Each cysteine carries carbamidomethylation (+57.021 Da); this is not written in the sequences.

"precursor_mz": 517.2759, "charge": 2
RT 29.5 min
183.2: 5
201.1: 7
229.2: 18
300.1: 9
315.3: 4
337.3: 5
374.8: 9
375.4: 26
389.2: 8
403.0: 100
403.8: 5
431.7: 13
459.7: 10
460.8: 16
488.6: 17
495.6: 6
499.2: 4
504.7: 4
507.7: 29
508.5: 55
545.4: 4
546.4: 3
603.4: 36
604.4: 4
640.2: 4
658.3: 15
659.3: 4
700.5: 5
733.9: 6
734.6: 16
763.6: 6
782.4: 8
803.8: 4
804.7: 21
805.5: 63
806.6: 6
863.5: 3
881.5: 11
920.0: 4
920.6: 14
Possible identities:
- IDAMDVHVK[Label:13C(6)] (0.99)
Chemical formula: C38[13C]6H74N12O14S
Explained intensity: 66%
Bonds covered: 8 of 8
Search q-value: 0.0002
Protein: Prolow-density lipoprotein receptor-related protein 1 (Lrp1, Q91ZX7)
Location: 3903-3911
Organism: Mus musculus
Ion assignments: 403.0: y7^2, 805.5: y7, 508.5: parent-18^2, 603.4: y5, 229.2: b2, 488.6: y4, 734.6: y6, 460.8: y8^2, 920.6: y8, 881.5: b8, 300.1: b3, 782.4: b7, 389.2: y3, 201.1: a2, 806.6: y7 13C, 604.4: y5 13C, 863.5: b8-18

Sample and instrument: Sample from Mus musculus. Experimental condition: strain: TtT/GF; material: cultured cells; silac mix: vehicle (light) and SB431542 TGFβ receptor I inhibitor (heavy); fraction: fraction 8. The proteins were cleaved with trypsin. Data acquired on LTQ Orbitrap. Fragments were measured at unit resolution, so match them within 0.5 m/z.